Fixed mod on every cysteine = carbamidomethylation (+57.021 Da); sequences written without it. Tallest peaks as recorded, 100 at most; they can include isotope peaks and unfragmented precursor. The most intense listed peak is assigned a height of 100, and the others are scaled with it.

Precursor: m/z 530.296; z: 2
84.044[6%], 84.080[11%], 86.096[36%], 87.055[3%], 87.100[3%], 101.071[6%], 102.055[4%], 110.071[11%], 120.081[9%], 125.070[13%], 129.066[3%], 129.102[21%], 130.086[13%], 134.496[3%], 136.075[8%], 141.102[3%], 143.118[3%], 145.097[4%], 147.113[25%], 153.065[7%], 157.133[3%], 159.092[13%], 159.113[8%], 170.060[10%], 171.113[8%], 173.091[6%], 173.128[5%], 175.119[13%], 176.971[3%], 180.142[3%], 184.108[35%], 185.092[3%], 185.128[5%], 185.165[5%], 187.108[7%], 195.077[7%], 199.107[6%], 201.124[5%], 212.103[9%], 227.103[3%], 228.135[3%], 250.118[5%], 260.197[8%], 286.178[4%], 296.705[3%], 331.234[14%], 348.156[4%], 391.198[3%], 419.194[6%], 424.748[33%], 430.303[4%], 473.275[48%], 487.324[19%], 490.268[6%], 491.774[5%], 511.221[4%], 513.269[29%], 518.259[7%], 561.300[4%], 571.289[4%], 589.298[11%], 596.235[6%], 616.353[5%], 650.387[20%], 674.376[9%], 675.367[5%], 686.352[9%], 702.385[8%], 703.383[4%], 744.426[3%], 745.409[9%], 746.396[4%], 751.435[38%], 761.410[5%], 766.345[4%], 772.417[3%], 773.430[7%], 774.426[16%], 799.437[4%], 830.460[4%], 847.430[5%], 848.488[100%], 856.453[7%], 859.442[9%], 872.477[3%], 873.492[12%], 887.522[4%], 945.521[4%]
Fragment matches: 147.113 y1; 260.197 y2; 331.234 y3; 430.303 y4; 487.324 y5; 650.387 y6; 751.435 y7; 848.488 y8; 424.748 y8^2; 473.275 y9^2; 212.103 b2; 129.102 y1-H2O; 130.086 y1-NH3; 195.077 b2-NH3; 87.055 a1; 184.108 a2; 143.118 int VA-CO; 157.133 int AL-CO; 171.113 int VA; 185.128 int AL; 199.107 int PT; 228.135 int GVA; 391.198 int YGVA; 419.194 int PTYG; 518.259 int PTYGV; 589.298 int PTYGVA; 84.080 imm K-NH3; 86.096 imm L/I; 136.075 imm Y; 87.100 imm L/I iso1
Peptide call: NPPTYGVALK
Certainty: 99%
Other candidates: none found
Mods: none
Molecular formula: C49H78N12O14
Explained intensity: 58%
Backbone bonds with an ion: 9 of 9
From protein: Transmembrane protein (TGME49_232000, A0A125YJJ8)
Position in protein: 513-522
Organism: Toxoplasma gondii
Residues the ladder does not order: none

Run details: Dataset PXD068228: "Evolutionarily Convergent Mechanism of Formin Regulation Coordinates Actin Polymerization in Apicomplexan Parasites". organism=Toxoplasma gondii ME49. Experimental condition: strain: ME49; extract: in-gel tryptic digest. Peptides were produced with trypsin as the protease. Instrument of acquisition: Orbitrap Eclipse.